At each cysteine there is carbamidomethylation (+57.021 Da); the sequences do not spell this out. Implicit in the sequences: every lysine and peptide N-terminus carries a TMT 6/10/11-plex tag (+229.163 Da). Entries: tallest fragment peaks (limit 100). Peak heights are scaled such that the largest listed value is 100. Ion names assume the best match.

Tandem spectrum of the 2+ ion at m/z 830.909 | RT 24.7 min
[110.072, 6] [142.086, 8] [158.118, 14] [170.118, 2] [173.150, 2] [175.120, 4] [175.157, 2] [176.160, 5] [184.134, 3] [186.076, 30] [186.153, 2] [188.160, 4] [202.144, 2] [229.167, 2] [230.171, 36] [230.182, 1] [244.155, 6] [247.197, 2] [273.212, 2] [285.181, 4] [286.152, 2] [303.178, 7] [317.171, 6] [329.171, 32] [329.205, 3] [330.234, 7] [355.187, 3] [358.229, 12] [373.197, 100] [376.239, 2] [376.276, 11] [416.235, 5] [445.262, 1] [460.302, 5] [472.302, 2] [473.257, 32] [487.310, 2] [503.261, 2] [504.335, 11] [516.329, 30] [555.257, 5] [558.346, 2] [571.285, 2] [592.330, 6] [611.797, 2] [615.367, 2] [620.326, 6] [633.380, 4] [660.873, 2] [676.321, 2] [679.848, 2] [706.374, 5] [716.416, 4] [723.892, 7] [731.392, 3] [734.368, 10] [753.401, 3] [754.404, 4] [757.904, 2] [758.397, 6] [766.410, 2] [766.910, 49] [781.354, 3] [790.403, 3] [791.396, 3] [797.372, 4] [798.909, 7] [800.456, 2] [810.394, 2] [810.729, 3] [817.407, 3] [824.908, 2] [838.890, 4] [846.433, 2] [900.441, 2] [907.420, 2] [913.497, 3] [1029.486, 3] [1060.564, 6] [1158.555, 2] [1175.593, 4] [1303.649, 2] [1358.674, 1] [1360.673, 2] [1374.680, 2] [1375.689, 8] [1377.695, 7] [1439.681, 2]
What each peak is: 376.276 -> y1 +K, 504.335 -> y2 +Q, 633.380 -> y3 +E, 358.229 -> b1 +Q, 473.257 -> b2 +D, 620.326 -> b3 +F, 734.368 -> b4 +N, 487.310 -> y2-NH3, 615.367 -> y3-H2O, 716.416 -> y4-CH4SO, 817.407 -> b5-CH4SO, 330.234 -> a1, 445.262 -> a2, 592.330 -> a3, 706.374 -> a4, 798.909 -> p-CH4SO++, 230.171 -> cleaved tag
Candidate: QDFNM[Oxidation]M[Oxidation]EQK, probability 99%
PTMs: oxidation on M5 and oxidation on M6 | Molecular formula: C64[13C]8H115N15[15N]2O23S2 | Calculated mass: 1659.8002 Da | Matched intensity: 25% | Cleavages seen: 7 of 8 | From protein: Alpha-adducin (Add1, Q9QYC0) | Residues: 47-55 | Taxon: Mus musculus | Neutral mass: 1659.803 Da

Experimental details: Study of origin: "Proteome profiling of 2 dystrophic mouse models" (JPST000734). Organism: Mus musculus. Sample details: strain: C57BL/6 background; material: tibialis anterior muscle; health: mixed: healthy and Duchenne muscular dystrophy models; multiplexed genotypes: wild type, mdx, mdx52 (3 mice each); fraction: IEF fraction 36. Digestion of the proteins employed trypsin. Data were collected with HCD fragmentation on Q Exactive.